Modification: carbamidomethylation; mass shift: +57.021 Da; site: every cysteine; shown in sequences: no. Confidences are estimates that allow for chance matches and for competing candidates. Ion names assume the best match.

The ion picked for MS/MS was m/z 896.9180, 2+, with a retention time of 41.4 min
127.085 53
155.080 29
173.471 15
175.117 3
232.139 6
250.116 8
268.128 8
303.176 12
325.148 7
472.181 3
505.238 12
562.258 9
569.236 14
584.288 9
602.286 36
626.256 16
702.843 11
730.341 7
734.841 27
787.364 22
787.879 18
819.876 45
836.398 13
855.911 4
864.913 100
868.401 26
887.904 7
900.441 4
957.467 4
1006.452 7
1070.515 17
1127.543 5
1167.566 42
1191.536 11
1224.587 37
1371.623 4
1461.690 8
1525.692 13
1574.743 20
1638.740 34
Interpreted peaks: {"y1": 175.12, "y2": 232.14, "y3": 303.18, "y6": 602.29, "y8": 730.34, "y9": 787.36, "y10": 900.44, "y11": 957.47, "y12": 1070.52, "y13": 1167.57, "y13^2": 584.29, "y14": 1224.59, "y15": 1371.62, "y16^2": 734.84, "y17": 1525.69, "y18": 1638.74, "y18^2": 819.88, "y19^2": 868.40, "b2": 155.08, "b3": 268.13, "b4": 325.15, "b6": 569.24, "b7": 626.26, "b11": 1006.45, "b14": 1191.54, "y16-CH4SO^2": 702.84, "y17-CH4SO": 1461.69, "y18-CH4SO": 1574.74, "y18-CH4SO^2": 787.88, "y19-CH4SO^2": 836.40, "b3-H2O": 250.12, "b6-CH4SO": 505.24, "b7-CH4SO": 562.26, "b14-CH4SO": 1127.54, "a2": 127.09, "parent-CH4SO^2": 864.91, "parent-H2O^2": 887.90, "int P[+15.9949]GPM[+15.9949]G": 472.18}
Shortlist:
1) GPP[+15.9949]GPM[+15.9949]GPP[+15.9949]GLGGAP[+15.9949]GEAGR (65%)
2) GPP[+15.9949]GP[+15.9949]MGPP[+15.9949]GLGGAP[+15.9949]GEAGR (10%)
3) none of these (25%)
Same sequence; the site is what is uncertain.
Precursor neutral mass: 1791.821 Da

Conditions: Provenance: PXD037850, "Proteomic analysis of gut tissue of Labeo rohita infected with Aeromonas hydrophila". Source species: Labeo rohita. Sample conditions: material: intestine tissue; treatment: vehicle (PBS injection); time: 48 hours post infection. The proteins underwent trypsin digestion. The fragmentation method was HCD, and the measurements were made on Orbitrap Fusion.